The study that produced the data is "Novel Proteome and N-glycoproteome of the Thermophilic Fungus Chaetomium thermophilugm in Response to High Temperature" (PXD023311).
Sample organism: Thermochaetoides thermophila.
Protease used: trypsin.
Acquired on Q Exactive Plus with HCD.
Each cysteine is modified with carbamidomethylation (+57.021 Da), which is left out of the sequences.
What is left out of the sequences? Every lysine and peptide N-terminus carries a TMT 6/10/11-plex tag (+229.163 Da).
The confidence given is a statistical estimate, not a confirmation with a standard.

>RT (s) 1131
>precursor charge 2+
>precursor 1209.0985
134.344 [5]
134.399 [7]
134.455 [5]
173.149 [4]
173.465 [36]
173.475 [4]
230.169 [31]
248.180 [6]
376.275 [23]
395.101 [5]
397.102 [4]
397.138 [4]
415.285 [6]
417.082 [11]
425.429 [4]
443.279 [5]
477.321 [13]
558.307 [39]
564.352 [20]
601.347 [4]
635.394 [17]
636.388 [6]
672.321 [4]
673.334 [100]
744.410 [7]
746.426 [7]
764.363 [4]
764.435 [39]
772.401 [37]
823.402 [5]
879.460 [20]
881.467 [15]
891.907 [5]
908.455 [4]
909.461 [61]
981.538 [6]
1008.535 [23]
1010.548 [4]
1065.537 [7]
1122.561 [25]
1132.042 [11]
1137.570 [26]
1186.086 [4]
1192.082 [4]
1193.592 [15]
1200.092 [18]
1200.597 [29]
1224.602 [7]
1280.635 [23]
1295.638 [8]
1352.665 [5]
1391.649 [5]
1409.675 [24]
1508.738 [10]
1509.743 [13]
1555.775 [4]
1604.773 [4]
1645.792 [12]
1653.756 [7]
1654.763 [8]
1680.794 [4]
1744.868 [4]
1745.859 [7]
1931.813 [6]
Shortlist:
1. GGVDDVHVESAGWDEASTK [0.99]
Modified residues: only the fixed ones
Formula: C98[13C]8H163N25[15N]2O37
Monoisotopic mass: 2416.1912 Da
Error: -3.6 ppm
Bonds covered: 16 of 18
From protein: Putative nicotinamide mononucleotide transmembrane transporter protein (CTHT_0050380, G0SD11)
Location: 29-47
Taxon: Chaetomium thermophilum
What each peak is: 230.169 intact tag | 376.275 y1 | 415.285 a3 | 443.279 b3 | 477.321 y2 | 558.307 b4 | 564.352 y3 | 635.394 y4 | 673.334 b5 | 744.410 a6 | 746.426 y5-H2O | 764.435 y5 | 772.401 b6 | 823.402 y13 2+ | 879.460 y6 | 881.467 a7 | 891.907 b15 2+ | 909.461 b7 | 1008.535 b8 | 1065.537 y7 | 1122.561 y8 | 1137.570 b9 | 1193.592 y9 | 1200.092 p-H2O 2+ | 1200.597 p-NH3 2+ | 1224.602 b10 | 1280.635 y10 | 1295.638 b11 | 1352.665 b12 | 1391.649 y11-H2O | 1409.675 y11 | 1508.738 y12 | 1509.743 y12 M+1 | 1645.792 y13 | 1653.756 b14 | 1654.763 b14 M+1 | 1744.868 y14 | 1745.859 y14 M+1